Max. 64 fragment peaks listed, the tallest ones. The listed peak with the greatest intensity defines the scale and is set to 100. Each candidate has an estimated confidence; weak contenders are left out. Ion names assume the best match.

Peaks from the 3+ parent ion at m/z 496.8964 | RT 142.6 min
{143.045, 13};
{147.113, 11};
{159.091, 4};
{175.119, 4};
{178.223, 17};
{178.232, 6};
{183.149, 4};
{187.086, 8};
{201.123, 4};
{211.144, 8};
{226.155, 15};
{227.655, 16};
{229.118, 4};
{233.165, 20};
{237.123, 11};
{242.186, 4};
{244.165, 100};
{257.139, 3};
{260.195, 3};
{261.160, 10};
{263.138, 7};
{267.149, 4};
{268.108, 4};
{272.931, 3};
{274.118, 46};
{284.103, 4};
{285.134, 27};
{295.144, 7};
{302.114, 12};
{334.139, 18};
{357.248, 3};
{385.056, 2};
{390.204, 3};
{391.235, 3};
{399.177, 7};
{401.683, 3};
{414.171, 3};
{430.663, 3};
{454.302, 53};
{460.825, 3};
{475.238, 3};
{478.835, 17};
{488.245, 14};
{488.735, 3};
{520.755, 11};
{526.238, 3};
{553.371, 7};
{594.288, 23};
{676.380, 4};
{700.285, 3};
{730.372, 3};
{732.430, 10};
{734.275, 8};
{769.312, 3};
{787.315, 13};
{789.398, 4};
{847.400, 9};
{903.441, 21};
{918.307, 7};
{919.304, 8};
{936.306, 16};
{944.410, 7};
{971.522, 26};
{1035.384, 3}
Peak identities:
ion	m/z
y1	147.113
imm(W)	159.091
PL-CO internal	183.149
PL internal	211.144
y2-H2O	226.155
y4++	227.655
y2	244.165
FH-CO internal	257.139
a2	274.118
b2-H2O	284.103
FH internal	285.134
b2	302.114
y3	357.248
FHN internal	399.177
y4	454.302
y9++	520.755
y5	553.371
y10++	594.288
b5	700.285
b6	787.315
y7	789.398
y8	903.441
b7-H2O	918.307
b7-H2O isotope	919.304
b7	936.306
b8	1035.384
ID: DWFHNSC[Methylthio]VPLPK
Reliability: secure, 99%
Modifications: methylthio (MMTS) blocking on C7; Formula: C68H97N17O17S2; Calculated mass: 1487.6690 Da; Explained intensity: 61%; Bond coverage: 10 of 11

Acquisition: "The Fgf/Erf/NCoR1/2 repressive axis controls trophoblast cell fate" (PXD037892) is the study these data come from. In terms of species, the sample is from Mus musculus. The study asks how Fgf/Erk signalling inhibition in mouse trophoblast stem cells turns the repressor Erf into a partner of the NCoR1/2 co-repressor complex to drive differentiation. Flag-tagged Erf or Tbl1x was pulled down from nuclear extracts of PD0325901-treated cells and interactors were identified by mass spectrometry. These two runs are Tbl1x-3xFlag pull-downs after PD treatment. Protein digestion was performed with trypsin. Fragmentation was done with HCD.